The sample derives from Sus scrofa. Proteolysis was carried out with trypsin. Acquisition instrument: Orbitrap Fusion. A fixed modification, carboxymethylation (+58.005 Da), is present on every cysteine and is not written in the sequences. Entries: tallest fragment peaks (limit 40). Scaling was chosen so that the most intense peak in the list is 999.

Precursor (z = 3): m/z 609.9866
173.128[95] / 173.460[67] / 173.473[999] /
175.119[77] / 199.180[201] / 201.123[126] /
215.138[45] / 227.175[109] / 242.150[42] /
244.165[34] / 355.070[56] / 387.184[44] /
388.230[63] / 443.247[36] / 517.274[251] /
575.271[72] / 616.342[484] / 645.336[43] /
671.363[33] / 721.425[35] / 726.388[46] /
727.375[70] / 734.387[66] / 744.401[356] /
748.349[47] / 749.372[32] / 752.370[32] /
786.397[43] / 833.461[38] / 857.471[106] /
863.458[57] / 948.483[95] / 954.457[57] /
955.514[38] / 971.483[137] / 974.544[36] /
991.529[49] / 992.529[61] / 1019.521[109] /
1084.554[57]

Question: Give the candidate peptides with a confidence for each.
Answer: LLSELDDANLQVENVR (confident)

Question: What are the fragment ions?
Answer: 175.119 is y1; 388.230 is y3; 517.274 is y4; 616.342 is y5; 744.401 is y6; 227.175 is b2; 443.247 is b4; 671.363 is b6; 786.397 is b7; 1084.554 is b10; 726.388 is y6-H2O; 727.375 is y6-NH3; 749.372 is y13-NH3++; 199.180 is a2; 242.150 is int. LQ
Apparently also in the isolation window: SLADVDM[+15.9949]ILAR (2+), giving 201.123 is b2; 734.387 is y6; 833.461 is y7; 948.483 is y8; 1019.521 is y9